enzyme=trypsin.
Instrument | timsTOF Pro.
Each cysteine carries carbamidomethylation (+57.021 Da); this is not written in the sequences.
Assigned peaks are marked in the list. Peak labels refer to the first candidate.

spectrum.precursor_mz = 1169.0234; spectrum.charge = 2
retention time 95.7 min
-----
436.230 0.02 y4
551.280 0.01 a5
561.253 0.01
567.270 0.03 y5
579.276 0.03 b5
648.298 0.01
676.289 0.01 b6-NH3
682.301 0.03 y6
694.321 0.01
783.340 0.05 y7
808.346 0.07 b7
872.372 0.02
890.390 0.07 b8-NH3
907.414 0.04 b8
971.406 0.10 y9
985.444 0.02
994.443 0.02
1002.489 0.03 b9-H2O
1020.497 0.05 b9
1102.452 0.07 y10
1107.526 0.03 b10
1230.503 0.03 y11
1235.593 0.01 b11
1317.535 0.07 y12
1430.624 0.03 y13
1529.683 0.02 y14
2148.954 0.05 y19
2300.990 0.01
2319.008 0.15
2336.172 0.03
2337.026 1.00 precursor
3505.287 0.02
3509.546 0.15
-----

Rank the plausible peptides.
TSYNLNDVLSQMGMTDMFGGR
Reliability: firm
Also possible: none